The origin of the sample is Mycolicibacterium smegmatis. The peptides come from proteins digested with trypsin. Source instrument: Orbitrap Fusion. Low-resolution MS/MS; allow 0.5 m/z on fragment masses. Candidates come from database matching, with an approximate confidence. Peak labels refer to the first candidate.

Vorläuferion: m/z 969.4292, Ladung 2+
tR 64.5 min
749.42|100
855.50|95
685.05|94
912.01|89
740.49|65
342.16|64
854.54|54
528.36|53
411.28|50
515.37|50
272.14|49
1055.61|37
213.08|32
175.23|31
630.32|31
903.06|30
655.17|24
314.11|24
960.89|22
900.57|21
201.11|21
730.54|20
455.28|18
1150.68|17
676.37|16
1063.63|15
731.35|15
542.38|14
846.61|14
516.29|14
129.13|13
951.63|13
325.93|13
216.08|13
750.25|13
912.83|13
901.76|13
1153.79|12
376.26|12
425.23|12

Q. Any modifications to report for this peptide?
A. No, nothing to report.

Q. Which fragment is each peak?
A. 175.23 (y1), 201.11 (a2), 272.14 (y2), 515.37 (y4), 516.29 (y4 isotope), 528.36 (y8++), 542.38 (a5), 630.32 (y5), 685.05 (y11++), 740.49 (a7 or y12-H2O++), 749.42 (y12++), 846.61 (y14-H2O++), 855.50 (y14++), 912.01 (y15++), 1055.61 (y8)

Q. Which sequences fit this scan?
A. DLPDEPTDYFDDSRPR, probability 0.99

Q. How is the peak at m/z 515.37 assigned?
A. The ion observed at m/z 515.37 is y4. It represents the last 4 residues (SRPR), charge 1+.

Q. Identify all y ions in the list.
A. y1, y2, y4, y5, y8, y11, y12, y14 and y15.